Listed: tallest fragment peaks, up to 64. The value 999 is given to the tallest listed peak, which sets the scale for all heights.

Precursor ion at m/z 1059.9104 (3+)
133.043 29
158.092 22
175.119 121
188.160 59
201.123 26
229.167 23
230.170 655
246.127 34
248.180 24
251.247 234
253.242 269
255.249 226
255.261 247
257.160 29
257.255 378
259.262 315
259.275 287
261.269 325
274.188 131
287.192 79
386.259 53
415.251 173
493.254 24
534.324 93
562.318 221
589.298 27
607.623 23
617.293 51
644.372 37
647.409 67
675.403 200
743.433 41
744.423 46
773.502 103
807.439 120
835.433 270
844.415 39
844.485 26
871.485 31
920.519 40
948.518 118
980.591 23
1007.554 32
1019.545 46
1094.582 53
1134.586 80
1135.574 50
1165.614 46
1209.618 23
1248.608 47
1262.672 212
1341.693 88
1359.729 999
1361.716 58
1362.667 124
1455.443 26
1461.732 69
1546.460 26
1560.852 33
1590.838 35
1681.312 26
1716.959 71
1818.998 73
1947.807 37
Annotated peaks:
133.043,C(cam) immonium
158.092,y1-17
175.119,y1
201.123,internal-TV
230.170,cleaved tag
257.160,y2-17
274.188,y2
287.192,b1
415.251,b2
534.324,a3
562.318,b3
617.293,internal-PPASYT
644.372,y5
647.409,a4
675.403,b4
743.433,y6
807.439,a5
835.433,b5
844.485,y7
920.519,a6
948.518,b6
1007.554,y8
1019.545,b7
1094.582,y9
1134.586,b8
1165.614,y10
1209.618,b18-17^2+
1262.672,y11
1359.729,y12
1362.667,b10
1461.732,b11
1818.998,b12
Ranked matches:
  [+229.1629]-GQFIC[+57.0215]IADNNVK[+229.1629]PPASYTVQLEVR	secure, 99%
Molecular formula: C136[13C]8H231N35[15N]2O41S
Precursor mass error: +1.1 ppm
Share of listed intensity explained: 57%
Residues the ladder does not order: Q20-E22

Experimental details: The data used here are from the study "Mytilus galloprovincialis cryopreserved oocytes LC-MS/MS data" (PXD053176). Organism(s): Mytilus galloprovincialis. Enzyme used for proteolysis: trypsin. MS instrument: LTQ Orbitrap Elite.